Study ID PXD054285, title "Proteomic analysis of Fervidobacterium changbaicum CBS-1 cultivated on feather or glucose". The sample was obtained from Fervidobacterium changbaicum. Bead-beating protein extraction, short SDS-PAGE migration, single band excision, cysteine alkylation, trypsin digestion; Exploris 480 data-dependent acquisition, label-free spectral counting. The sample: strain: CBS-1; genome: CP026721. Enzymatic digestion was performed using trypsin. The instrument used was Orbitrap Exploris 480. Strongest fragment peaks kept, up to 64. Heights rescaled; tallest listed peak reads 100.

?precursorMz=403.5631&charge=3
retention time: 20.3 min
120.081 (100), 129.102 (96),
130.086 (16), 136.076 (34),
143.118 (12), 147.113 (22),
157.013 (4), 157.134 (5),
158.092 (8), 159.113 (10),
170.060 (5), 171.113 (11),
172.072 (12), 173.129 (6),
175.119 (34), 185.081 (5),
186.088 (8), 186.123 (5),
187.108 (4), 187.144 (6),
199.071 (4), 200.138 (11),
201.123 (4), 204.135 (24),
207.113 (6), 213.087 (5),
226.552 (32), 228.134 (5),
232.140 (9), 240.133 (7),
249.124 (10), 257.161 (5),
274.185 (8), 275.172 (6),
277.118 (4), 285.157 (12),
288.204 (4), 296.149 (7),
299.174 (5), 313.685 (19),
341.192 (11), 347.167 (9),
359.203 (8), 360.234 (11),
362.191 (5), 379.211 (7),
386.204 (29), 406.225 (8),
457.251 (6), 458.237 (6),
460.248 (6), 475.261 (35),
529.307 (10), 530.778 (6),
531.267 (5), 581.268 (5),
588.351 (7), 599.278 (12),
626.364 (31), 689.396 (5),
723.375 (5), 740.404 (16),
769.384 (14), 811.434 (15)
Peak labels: y1 +R (175.119) | y4 +PKE (529.307) | y5 +P (626.364) | y5++ (313.685) | y6 +N (740.404) | y7 +A (811.434) | y7++ (406.225) | b2 +LG (171.113) | b3 +N (285.157) | y1-NH3 (158.092) | y6-NH3 (723.375) | y6-NH3++ (362.191) | a2 (143.118) | a3 (257.161) | NIA internal (299.174)
Possible peptides:
1. LGNIANPPKER (99%)
Modified residues: none
Bonds covered: 7 of 10
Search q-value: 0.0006
Taxon: Fervidobacterium changbaicum
Precursor neutral mass: 1207.667 Da
Residues whose order the peaks leave open: L1-G2, P8-E10